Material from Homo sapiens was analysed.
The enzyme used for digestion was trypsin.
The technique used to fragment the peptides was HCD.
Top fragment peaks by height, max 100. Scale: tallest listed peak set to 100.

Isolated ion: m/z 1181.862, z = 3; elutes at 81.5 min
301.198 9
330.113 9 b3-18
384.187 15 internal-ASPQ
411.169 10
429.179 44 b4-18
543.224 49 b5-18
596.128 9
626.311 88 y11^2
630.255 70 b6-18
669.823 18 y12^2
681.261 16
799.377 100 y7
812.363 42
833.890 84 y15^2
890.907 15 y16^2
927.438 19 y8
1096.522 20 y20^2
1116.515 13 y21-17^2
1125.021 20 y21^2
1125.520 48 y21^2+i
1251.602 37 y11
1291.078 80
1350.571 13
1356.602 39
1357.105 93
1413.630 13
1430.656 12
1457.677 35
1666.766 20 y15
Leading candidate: Q(deam)MSVNSSIMGMQGPNLSNPC(cam)ASPQVQPMHSEAK (low, 50%); alternatively QMSVNSSIMGMQ(deam)GPNLSNPC(cam)ASPQVQPMHSEAK (very low, 25%); alternatively QMSVNSSIMGMQGPNLSNPC(cam)ASPQVQPMHSEAK at M+1 (very low, 5%); alternatively QMSVNSSIMGMQGPN(deam)LSNPC(cam)ASPQVQPMHSEAK (very low, 5%)
Source protein: Cyclic AMP-responsive element-binding protein 5 (CREB5, Q02930); Protein positions: 201-233; Measured neutral mass: 3542.564 Da